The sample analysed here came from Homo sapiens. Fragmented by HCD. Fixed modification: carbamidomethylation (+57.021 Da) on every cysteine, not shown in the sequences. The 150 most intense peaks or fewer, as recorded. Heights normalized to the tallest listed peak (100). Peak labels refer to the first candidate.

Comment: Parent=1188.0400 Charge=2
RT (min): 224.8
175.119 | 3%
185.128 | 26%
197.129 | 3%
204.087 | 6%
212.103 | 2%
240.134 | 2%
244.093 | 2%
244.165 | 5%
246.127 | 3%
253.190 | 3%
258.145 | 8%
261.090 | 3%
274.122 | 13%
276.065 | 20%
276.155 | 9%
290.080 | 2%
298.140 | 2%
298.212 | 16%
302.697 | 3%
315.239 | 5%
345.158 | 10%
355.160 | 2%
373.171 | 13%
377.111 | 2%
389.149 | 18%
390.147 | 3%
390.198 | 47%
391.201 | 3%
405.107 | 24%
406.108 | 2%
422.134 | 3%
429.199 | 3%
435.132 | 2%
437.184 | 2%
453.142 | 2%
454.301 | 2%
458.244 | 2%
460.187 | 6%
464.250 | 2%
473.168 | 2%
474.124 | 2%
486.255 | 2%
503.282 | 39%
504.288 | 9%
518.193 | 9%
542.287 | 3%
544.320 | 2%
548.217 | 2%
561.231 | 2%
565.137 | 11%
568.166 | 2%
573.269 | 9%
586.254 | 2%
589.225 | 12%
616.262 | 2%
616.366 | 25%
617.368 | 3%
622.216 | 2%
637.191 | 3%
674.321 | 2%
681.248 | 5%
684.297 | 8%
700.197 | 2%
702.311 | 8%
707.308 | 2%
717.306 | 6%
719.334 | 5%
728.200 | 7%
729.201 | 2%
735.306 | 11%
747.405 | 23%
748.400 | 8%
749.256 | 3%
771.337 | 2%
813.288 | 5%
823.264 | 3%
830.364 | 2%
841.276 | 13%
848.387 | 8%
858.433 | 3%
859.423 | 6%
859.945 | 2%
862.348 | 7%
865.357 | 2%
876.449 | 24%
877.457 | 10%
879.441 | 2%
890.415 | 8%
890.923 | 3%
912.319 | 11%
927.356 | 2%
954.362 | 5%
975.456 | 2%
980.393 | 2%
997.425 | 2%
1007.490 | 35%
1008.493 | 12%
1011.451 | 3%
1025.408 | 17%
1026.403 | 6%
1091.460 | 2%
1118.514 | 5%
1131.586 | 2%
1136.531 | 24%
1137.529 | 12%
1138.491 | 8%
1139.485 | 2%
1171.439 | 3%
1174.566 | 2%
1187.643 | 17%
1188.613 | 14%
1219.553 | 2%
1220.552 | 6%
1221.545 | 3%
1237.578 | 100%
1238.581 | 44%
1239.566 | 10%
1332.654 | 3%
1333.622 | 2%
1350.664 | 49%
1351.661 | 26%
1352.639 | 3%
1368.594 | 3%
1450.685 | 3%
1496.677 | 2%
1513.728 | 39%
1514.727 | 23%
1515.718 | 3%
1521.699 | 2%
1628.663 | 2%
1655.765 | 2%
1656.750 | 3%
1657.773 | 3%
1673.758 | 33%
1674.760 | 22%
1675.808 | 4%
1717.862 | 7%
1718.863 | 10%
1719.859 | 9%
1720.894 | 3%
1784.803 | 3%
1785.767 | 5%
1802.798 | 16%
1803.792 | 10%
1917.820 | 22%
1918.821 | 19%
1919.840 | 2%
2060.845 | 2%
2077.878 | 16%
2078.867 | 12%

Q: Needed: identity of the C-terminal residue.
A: K (lysine).

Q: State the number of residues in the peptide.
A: Number of residues: 19.

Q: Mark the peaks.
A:
- y2, 276.155
- y3, 390.198
- y4, 503.282
- y5, 616.366
- y6, 747.405
- y7, 876.449
- y8, 1007.490
- y9, 1136.531
- y10, 1237.578
- y11, 1350.664
- y12, 1513.728
- y13, 1673.758
- y14, 1802.798
- y15, 1917.820
- b2, 185.128
- b3, 298.212
- b4, 458.244
- b5, 573.269
- b6, 702.311
- b7, 862.348
- b8, 1025.408
- b9, 1138.491
- b13, 1628.663
- y2-H2O, 258.145
- y3-NH3, 373.171
- y4-NH3, 486.255
- y7-H2O, 858.433
- y7-NH3, 859.423
- y9-H2O, 1118.514
- y10-NH3, 1220.552
- y11-H2O, 1332.654
- y14-H2O, 1784.803
- y14-NH3, 1785.767
- y16-NH3, 2060.845
- b6-H2O, 684.297
- a6, 674.321
- internal NE, 244.093
- internal IC-CO, 246.127
- internal EM, 261.090
- internal IC, 274.122
- internal CD, 276.065
- internal EC, 290.080
- internal AIC, 345.158
- internal ICD, 389.149
- internal CDE, 405.107
- internal ECY-H2O, 435.132
- internal CYI, 437.184
- internal ECY, 453.142
- internal AICD, 460.187
- internal ICDE, 518.193
- internal CDEC, 565.137
- internal DECY, 568.166
- y3 M+1, 391.201
- internal CDE M+1, 406.108
- y4 M+1, 504.288
- y5 M+1, 617.368
- y7 M+1, 877.457
- y8 M+1, 1008.493
- b8 M+1, 1026.403
- y9 M+1, 1137.529
- b9 M+1, 1139.485
- y10 M+1, 1238.581
- y11 M+1, 1351.661
- y12 M+1, 1514.727
- y12 M+2, 1515.718
- y13 M+1, 1674.760
- y14 M+1, 1803.792
- y15 M+1, 1918.821
- y15 M+2, 1919.840

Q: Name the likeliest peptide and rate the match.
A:
1. LAICDECYITEMEMLLNEK | 99%

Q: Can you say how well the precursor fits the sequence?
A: Referenced to the computed m/z of 1188.0355, the error is +3.8 ppm.

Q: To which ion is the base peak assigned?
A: What appears at m/z 1237.578 is y10, namely the last 10 residues (TEMEMLLNEK), charge 1+.

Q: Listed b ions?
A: b2, b3, b4, b5, b6, b7, b8, b9 and b13.

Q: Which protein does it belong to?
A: Glycine--tRNA ligase (GARS1, P41250), residues 519 to 537.